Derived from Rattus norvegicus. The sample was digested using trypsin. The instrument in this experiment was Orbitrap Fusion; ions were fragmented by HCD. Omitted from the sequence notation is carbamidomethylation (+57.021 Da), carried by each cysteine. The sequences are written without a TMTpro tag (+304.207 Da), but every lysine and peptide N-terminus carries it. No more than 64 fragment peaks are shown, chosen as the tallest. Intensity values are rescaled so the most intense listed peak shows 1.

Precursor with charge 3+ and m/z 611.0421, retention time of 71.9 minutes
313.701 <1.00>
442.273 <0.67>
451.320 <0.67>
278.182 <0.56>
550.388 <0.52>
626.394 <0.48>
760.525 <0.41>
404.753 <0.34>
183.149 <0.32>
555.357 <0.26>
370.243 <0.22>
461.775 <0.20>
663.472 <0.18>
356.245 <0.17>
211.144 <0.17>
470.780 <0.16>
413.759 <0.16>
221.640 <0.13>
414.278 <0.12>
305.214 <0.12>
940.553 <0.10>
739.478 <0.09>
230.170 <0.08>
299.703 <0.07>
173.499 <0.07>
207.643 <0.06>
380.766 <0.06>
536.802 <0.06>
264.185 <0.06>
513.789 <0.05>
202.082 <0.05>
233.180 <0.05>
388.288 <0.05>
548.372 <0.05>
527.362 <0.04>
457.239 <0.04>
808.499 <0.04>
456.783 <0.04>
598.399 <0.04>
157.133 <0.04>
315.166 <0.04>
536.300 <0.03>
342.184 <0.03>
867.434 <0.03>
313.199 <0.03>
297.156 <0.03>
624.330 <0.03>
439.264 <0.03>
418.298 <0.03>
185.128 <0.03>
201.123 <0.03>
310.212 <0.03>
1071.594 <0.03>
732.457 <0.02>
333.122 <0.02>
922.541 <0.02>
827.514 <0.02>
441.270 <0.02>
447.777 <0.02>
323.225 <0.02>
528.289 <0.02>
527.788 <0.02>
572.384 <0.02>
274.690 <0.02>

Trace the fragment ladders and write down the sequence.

At charge 3+, a precursor m/z of 611.0421 gives a neutral mass of 1830.104 Da.

Start at 19.018 (water plus a proton) and follow the y series from the C-terminus:
y1 451.320: +432.302 = K(+304.21)
y2 550.388: +99.068 = V
y3 663.472: +113.084 = L/I
y4 760.525: +97.053 = P
MH+ exceeds the last y ion by 1070.59, corresponding to a stretch that the mass alone does not identify

b series (read from the N-terminus; start 1.007, a proton):
b1 442.273: +441.266 = H with the terminal +304.21
b2 555.357: +113.084 = L/I
b3 626.394: +71.037 = A
b4 739.478: +113.084 = L/I
b6 940.553: +201.075 = possibly N + S
b7 1071.594: +131.041 = M

Sequence with mass gaps: HLAL<gap 201.075>MPLVK. Any L could be I.

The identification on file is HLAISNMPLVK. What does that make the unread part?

Gap 201.075 -> SN (201.075)
Its calculated mass is 1830.105 Da, and the precursor gives 1830.104.

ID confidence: 0.99
Peak identities: 157.133 is int(LA-CO), 183.149 is int(PL-CO), 185.128 is int(LA), 201.123 is int(IS), 202.082 is int(SN), 211.144 is int(PL), 221.640 is b(1)^2, 278.182 is b(2)^2, 297.156 is int(ISN-H2O), 305.214 is intact tag, 310.212 is int(PLV), 313.701 is b(3)^2, 315.166 is int(ISN), 333.122 is int(SNM), 342.184 is int(MPL), 370.243 is b(4)^2, 380.766 is y(4)^2, 404.753 is b(5)-H2O^2, 413.759 is b(5)^2, 414.278 is a(1), 442.273 is b(1), 451.320 is y(1), 461.775 is b(6)-H2O^2, 470.780 is b(6)^2, 527.362 is a(2), 527.788 is b(7)-NH3^2, 528.289 is b(7)-NH3^2 13C, 536.300 is b(7)^2, 550.388 is y(2), 555.357 is b(2), 598.399 is a(3), 626.394 is b(3), 663.472 is y(3), 739.478 is b(4), 760.525 is y(4), 808.499 is b(5)-H2O, 922.541 is b(6)-H2O, 940.553 is b(6), 1071.594 is b(7)